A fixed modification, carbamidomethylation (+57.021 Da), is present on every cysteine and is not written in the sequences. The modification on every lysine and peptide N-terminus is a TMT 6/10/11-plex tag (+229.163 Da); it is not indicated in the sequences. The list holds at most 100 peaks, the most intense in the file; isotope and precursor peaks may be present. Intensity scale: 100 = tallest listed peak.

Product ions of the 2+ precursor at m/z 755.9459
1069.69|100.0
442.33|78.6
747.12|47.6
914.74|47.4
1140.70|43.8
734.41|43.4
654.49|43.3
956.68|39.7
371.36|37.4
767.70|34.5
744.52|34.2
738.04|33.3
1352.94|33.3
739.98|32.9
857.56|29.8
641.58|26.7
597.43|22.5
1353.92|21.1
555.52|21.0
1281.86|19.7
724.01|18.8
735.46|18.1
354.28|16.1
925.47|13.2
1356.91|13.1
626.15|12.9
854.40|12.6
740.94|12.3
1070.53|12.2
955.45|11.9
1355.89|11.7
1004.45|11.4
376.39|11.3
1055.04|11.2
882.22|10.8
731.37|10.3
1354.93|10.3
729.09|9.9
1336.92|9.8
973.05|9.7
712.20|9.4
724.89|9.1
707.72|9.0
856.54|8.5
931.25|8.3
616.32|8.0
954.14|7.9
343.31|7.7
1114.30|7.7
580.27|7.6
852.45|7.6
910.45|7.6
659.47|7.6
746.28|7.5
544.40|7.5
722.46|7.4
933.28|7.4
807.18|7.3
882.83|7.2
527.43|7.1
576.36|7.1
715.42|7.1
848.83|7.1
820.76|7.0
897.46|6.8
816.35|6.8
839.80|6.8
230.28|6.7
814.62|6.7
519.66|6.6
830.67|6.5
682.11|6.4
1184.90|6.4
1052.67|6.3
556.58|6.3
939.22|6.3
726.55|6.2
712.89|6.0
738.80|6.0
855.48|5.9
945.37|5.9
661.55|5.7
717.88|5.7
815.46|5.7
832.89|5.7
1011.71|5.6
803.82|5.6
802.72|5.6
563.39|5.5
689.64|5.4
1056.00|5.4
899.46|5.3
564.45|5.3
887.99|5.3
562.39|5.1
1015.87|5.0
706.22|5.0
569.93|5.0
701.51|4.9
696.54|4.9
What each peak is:
371.36,y3
597.43,y5
744.52,y6
857.56,y7
956.68,y8
1069.69,y9
1184.90,y10
442.33,b2
555.52,b3
654.49,b4
767.70,b5
914.74,b6
1011.71,b7
1140.70,b8
1336.92,b10
354.28,y3-NH3
726.55,y6-H2O
1052.67,y9-NH3
527.43,a3
747.12,prec-H2O(2+)
556.58,b3+i
1070.53,y9+i
Match: PDIVLFPEPVR
Estimated confidence: 99%
PTMs: only the fixed ones
Precursor mass error: +1.0 ppm
Explained intensity: 46%
Backbone bonds with an ion: 9 of 10
Source protein: Titin (Ttn, A2ASS6)
Location: 1847-1857

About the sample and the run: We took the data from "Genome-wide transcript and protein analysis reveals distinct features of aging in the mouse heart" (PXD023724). The specimen is from Mus musculus. Sample details: strain: Diversity Outbred; material: heart; mixed in run: 10 mice of ages 6, 12 and 18 months, both sexes. Proteolysis was carried out with trypsin. Precursors were fragmented using CID; instrument: Orbitrap Fusion. Fragment tolerance: 0.5 m/z.